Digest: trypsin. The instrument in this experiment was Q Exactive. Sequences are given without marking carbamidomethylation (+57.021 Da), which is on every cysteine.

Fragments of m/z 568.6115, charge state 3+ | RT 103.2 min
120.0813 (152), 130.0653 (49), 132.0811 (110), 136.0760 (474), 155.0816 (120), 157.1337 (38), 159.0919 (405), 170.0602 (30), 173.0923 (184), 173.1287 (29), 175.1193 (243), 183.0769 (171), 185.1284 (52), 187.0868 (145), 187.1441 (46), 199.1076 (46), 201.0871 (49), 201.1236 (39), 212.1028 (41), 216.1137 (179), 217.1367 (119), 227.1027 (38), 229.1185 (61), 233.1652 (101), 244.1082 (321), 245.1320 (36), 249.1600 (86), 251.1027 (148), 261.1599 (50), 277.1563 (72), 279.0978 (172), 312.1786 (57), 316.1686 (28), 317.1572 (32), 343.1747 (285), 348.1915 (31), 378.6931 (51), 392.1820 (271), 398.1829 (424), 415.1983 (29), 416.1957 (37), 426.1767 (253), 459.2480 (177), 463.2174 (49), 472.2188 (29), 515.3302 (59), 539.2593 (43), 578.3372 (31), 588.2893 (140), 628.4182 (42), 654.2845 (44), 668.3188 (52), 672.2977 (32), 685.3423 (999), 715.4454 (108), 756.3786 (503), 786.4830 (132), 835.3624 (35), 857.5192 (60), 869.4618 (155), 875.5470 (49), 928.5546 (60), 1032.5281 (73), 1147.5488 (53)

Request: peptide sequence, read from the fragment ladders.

Since the precursor at m/z 568.6115 has charge 3+, its neutral mass is 1702.813 Da.

From the C-terminus, the y series, with water plus one proton (19.018) as its origin:
y1 175.1193: +156.1015 = R
y2 312.1786: +137.0593 = H
y3 459.2480: +147.0694 = F
y4 588.2893: +129.0413 = E
y5 685.3423: +97.0530 = P
y6 756.3786: +71.0363 = A
y7 869.4618: +113.0832 = L/I
y8 1032.5281: +163.0663 = Y
y9 1147.5488: +115.0207 = D
Remaining mass between the last y ion and MH+: 556.27 = unidentified residues

The b series goes from the N-terminus, and its starting value is a proton (1.007):
b2 201.0871: +200.0798 = possibly A + E (order not shown)
b(n) 672.2977: +471.2106 = unidentified residues
b(n) 835.3624: +163.0647 = Y

Across the two ladders, b 201.0871 to the complement of y 1147.5488: 356.19 = unidentified residues

From these steps alone: [200.0798 Da][356.19 Da]DYLAPEFHR. L stands for leucine or isoleucine, which have the same mass.

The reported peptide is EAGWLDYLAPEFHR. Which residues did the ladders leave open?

EA weighs 200.080, for the gap of 200.0798.
GWL weighs 356.185, for the gap of 356.19.
The whole peptide comes to 1702.810 Da, against 1702.813 measured.

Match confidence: 99%
Fragment matches: imm. F 120.0813, imm. Y 136.0760, internal-LA-CO 157.1337, imm. W 159.0919, a2 173.0923, y1 175.1193, b2-H2O 183.0769, internal-LA 185.1284, internal-PE-CO 199.1076, b2 201.0871, internal-LD-CO 201.1236, internal-GW-CO 216.1137, internal-PE 227.1027, internal-LD 229.1185, internal-GW 244.1082, internal-YL-CO 249.1600, internal-DY-CO 251.1027, internal-YL 277.1563, internal-DY 279.0978, y2 312.1786, y5 2+ 343.1747, internal-YLA 348.1915, y6 2+ 378.6931, internal-LDY 392.1820, internal-WLD 415.1983, b4-H2O 426.1767, y3 459.2480, internal-DYLA 463.2174, internal-GWLD 472.2188, b5-H2O 539.2593, y4 588.2893, b6-H2O 654.2845, y5-NH3 668.3188, b6 672.2977, y5 685.3423, y6 756.3786, b7 835.3624, y7 869.4618, y8 1032.5281, y9 1147.5488